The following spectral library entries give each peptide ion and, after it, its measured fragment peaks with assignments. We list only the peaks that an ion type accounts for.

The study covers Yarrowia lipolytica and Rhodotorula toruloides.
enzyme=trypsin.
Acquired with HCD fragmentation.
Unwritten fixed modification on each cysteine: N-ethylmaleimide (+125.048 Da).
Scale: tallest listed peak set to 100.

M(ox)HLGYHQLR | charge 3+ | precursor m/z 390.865
110.0703   100% "immonium H"
136.0745   27% "immonium Y"
175.1179   65% "y1"
221.1028   26% "b2-CH4SO"
251.1506   11% "int. HL"
277.1625   52% "y4²⁺"
288.2018   29% "y2"
341.8525   37% "y8³⁺"
358.6954   14% "y5²⁺"
369.5329   28% "prec-CH4SO³⁺"
387.2057   26% "y6²⁺"
398.2477   16% "y3-H2O"
416.2607   69% "y3"
443.7468   34% "y7²⁺"
512.2808   14% "y8²⁺"
553.3207   31% "y4"
773.4104   24% "y6"
Chance of being right: 0.99

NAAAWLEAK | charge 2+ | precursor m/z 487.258
129.1020   5% "y1-H2O"
143.0813   4% "int. AA"
147.1126   5% "y1"
158.0922   59% "a2"
159.0915   7% "immonium W"
169.0605   5% "b2-NH3"
186.0871   48% "b2"
218.1497   16% "y2"
240.0978   10% "b3-NH3"
257.1245   22% "b3"
258.1233   4% "int. AW"
328.1617   5% "b4"
329.1808   5% "y3-H2O"
347.1922   12% "y3"
429.2143   4% "int. WLE"
460.2762   21% "y4"
478.2559   5% "prec-H2O²⁺"
478.7428   4% "prec-NH3²⁺"
500.2498   5% "int. AWLE"
646.3550   39% "y5"
717.3920   68% "y6"
788.4290   100% "y7"
859.4622   11% "y8"
Chance of being right: 0.99

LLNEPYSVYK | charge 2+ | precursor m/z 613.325
129.1022   4% "y1-H2O"
130.0859   3% "y1-NH3"
136.0754   6% "immonium Y"
147.1123   8% "y1"
199.1803   83% "a2"
216.0977   7% "int. NE-CO"
226.0822   7% "int. NE-H2O"
227.1754   33% "b2"
228.1340   6% "int. LN"
244.0926   17% "int. NE"
310.1764   13% "y2"
330.1447   4% "int. PYS-H2O"
341.2186   13% "b3"
348.1557   6% "int. PYS"
357.1779   5% "int. LNE"
378.7001   6% "y6²⁺"
409.2447   4% "y3"
447.2252   4% "int. PYSV"
470.2594   6% "b4"
496.2787   8% "y4"
659.3423   5% "y5"
756.3929   85% "y6"
867.4249   9% "y7-H2O"
885.4343   16% "y7"
982.4490   9% "y8-NH3"
999.4769   100% "y8"
1095.5315   5% "y9-NH3"
1112.5585   16% "y9"
Chance of being right: 0.99